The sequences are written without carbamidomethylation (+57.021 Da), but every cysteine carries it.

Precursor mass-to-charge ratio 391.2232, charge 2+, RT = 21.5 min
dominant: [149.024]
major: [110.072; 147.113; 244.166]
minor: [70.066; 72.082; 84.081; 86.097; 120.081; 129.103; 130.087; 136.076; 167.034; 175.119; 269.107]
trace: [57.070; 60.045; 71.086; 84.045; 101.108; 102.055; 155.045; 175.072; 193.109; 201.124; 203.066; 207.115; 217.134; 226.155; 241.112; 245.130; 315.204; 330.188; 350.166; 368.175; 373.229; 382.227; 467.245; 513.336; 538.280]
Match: HMVVAPK
Match probability: 99%
Also possible: none
Modified residues: none
Monoisotopic mass: 780.4316 Da
Precursor mass error: +0.3 ppm
Explained intensity: 54%
Bond coverage: 5 of 6
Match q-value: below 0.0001
From protein: Fe2OG dioxygenase domain-containing protein (Esi_0148_0058, D8LFE8)
Position in protein: 395-401
Precursor neutral mass: 780.432 Da
Peak annotations: 147.113 is y1 | 244.166 is y2 | 315.204 is y3 | 513.336 is y5 | 269.107 is b2 | 368.175 is b3 | 467.245 is b4 | 538.280 is b5 | 129.103 is y1-H2O | 130.087 is y1-NH3 | 226.155 is y2-H2O | 350.166 is b3-H2O | 241.112 is a2 | 70.066 is Imm-P | 72.082 is Imm-V | 84.081 is Imm-K-NH3 | 101.108 is Imm-K | 110.072 is Imm-H

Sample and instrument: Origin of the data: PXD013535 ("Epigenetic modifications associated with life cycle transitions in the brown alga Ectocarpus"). This one is from Ectocarpus siliculosus. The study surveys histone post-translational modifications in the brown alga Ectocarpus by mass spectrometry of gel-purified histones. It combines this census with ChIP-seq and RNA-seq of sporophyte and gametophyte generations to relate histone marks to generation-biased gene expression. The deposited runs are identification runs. Recorded for this sample: strain: Ec32; material: histones from isolated nuclei; extract: acid-extracted histones, SDS-PAGE gel band, protease digest. The proteins had been digested by trypsin. Spectra were acquired by HCD fragmentation; the instrument was Q Exactive HF-X.